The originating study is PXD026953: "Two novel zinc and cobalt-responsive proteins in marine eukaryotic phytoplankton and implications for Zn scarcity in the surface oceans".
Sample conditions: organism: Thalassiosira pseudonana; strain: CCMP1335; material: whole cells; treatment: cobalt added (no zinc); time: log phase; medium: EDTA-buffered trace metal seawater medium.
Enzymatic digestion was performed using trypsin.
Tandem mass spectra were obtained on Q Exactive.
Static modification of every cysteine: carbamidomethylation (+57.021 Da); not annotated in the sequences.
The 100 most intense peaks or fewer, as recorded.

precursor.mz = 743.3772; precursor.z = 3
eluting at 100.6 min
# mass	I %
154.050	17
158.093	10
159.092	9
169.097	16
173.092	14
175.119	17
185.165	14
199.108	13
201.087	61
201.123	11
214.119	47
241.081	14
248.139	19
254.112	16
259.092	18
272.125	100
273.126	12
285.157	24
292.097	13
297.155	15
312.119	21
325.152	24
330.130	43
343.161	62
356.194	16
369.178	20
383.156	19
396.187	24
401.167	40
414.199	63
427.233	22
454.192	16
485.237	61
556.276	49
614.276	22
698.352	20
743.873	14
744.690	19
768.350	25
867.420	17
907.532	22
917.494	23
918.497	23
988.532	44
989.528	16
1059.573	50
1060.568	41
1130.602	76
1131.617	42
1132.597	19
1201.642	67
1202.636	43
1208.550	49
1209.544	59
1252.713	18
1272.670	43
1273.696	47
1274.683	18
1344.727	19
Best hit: AAEEAAAAEAAAAAAAALAEEEKK (highly likely, 90%)
PTMs: none; Molecular formula: C93H154N26O37; Mass error: +5.8 ppm; Bond coverage: 9 of 23; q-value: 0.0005; Source protein: Uncharacterized protein (THAPSDRAFT_976, B8BSZ5); Residues whose order the peaks leave open: A1-E3, A8-A11, A17-K24
Ions assigned: 214.119 is int AAA; 254.112 is b3-H2O; 272.125 is b3; 273.126 is b3 M+1; 285.157 is int AAAA; 312.119 is int AEE-H2O; 330.130 is int AEE; 343.161 is int EAAA; 383.156 is b4-H2O; 401.167 is b4; 454.192 is b5-H2O; 614.276 is b7; 917.494 is y8; 918.497 is y8 M+1; 988.532 is y9; 989.528 is y9 M+1; 1059.573 is y10; 1060.568 is y10 M+1; 1130.602 is y11; 1201.642 is y12; 1202.636 is y12 M+1; 1272.670 is y13